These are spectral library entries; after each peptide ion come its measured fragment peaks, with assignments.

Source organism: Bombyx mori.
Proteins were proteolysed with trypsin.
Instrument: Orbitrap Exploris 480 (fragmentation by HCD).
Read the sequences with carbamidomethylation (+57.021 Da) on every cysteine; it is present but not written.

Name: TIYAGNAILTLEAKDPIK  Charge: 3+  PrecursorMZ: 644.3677
172.072	2	?
175.119	7	?
183.150	29	?
187.145	65	a2+
193.098	20	?
199.109	3	?
201.124	7	?
207.114	5	?
211.145	20	?
215.140	13	b2+
227.103	13	?
229.119	3	?
235.108	4	?
243.109	7	AGN internal
248.161	9	?
271.145	3	?
299.140	100	?
310.215	6	?
314.146	5	AGNA internal
326.172	16	DPI internal
338.137	2	?
347.230	6	?
357.250	10	y3+
361.151	2	?
382.212	2	?
398.210	4	?
403.231	4	?
409.208	3	?
411.263	3	?
421.192	3	?
432.189	3	?
437.206	2	?
439.256	12	?
460.184	2	?
472.268	3	?
477.210	4	?
518.245	2	?
527.234	10	?
529.795	3	?
530.299	5	?
545.273	2	?
573.267	2	?
655.319	4	?
658.347	3	?
665.354	5	?
671.411	4	y6+
741.936	2	y14++
764.426	3	?
771.428	3	?
777.450	2	y15++
800.452	4	y7+
841.380	8	?
847.438	2	?
848.437	3	?
879.354	2	?
913.538	4	y8+
914.529	2	?
956.406	7	?
1014.587	10	y9+
1035.459	5	?
1053.462	23	?
1127.665	13	y10+
1240.762	5	y11+
1241.749	3	?
ID confidence: very strong, 99%